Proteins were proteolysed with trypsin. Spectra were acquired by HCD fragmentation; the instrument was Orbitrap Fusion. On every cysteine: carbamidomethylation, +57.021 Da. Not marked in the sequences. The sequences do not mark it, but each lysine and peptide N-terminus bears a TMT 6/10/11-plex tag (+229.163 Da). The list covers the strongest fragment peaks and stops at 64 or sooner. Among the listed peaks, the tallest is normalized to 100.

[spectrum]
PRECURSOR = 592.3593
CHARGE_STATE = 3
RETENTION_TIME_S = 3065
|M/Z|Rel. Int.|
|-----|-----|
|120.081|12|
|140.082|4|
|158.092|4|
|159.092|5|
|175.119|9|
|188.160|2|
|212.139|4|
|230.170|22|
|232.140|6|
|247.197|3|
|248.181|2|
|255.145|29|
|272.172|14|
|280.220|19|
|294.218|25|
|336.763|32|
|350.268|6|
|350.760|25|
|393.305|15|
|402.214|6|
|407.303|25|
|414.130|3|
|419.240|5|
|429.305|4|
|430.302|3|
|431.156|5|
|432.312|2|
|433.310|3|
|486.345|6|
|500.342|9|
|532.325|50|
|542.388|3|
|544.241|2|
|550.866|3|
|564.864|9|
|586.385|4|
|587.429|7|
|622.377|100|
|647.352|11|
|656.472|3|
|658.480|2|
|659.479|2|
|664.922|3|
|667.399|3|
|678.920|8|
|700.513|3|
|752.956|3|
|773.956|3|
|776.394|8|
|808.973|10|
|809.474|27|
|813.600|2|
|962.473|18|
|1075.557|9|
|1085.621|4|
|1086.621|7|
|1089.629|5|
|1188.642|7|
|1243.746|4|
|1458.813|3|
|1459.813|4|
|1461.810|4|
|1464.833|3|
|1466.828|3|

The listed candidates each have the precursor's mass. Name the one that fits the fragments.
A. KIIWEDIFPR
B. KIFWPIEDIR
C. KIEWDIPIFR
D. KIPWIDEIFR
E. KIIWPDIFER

Answer: A (KIIWEDIFPR).

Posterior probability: 99%
Identified fragments:
622.377 b6^2+
532.325 y4
255.145 y2-NH3
407.303 b3^2+
350.760 b2^2+
294.218 b1^2+
230.170 intact tag
962.473 y7
272.172 y2
120.081 immonium F
647.352 y5
175.119 y1
564.864 b5^2+
1075.557 y8
500.342 b4^2+
776.394 y6
678.920 b7^2+
587.429 b1
1188.642 y9
402.214 y3-NH3
159.092 immonium W
431.156 int. WED
419.240 y3
158.092 y1-NH3
1243.746 b6
700.513 b2
813.600 b3
544.241 int. IWED